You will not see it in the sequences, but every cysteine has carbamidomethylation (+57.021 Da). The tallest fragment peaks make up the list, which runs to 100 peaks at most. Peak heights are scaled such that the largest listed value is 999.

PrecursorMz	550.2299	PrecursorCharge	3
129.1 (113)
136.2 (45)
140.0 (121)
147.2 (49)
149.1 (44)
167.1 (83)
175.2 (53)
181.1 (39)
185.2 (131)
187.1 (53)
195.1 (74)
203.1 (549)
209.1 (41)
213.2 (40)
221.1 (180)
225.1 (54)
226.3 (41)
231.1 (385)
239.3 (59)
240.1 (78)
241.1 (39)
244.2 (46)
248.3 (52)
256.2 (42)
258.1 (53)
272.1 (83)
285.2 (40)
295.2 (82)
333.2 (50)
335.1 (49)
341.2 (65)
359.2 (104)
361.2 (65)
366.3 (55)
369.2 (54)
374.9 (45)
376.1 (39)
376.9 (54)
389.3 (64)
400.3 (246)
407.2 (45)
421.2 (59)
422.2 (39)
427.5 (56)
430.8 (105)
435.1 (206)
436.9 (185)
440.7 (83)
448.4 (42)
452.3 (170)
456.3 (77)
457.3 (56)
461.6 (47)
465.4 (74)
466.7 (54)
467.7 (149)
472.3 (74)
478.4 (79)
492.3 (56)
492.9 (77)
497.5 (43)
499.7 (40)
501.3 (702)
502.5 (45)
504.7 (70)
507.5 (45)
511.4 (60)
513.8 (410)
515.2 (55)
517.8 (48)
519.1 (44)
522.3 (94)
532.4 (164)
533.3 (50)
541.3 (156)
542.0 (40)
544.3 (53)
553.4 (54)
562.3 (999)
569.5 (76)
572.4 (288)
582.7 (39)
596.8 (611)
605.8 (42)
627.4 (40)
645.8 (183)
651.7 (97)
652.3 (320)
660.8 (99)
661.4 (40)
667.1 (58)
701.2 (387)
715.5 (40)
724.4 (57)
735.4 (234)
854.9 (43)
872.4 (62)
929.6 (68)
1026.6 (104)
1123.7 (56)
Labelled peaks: 175.2 (y(1) +R), 272.1 (y(2) +P), 400.3 (y(3) +Q), 515.2 (y(4) +D), 572.4 (y(5) +G), 735.4 (y(6) +Y), 872.4 (y(7) +H), 436.9 (y(7)^2), 929.6 (y(8) +G), 465.4 (y(8)^2), 1026.6 (y(9) +P), 513.8 (y(9)^2), 645.8 (y(11)^2 +PS(+79.97)), 231.1 (b(2) +TE), 359.2 (b(3) +Q), 596.8 (y(11)-H3PO4^2), 660.8 (y(12)-H3PO4^2), 341.2 (b(3)-H2O), 203.1 (a(2)), 136.2 (imm Y)
Leading candidate: TEQPS(+79.97)PGHYGDQPR
Match confidence: 99%
Monoisotopic mass: 1647.6679 Da
Bonds covered: 11 of 13
Source protein: Transcription factor SOX-8 (SOX8, P57073)

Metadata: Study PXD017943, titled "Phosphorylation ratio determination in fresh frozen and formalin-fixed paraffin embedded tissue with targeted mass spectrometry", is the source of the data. Species sampled: Homo sapiens. Sample details: material: fresh frozen brain tissue; clinical group: glioblastoma multiforme. Note that the instrument was Orbitrap Fusion Lumos. Fragments were measured at unit resolution, so match them within 0.5 m/z.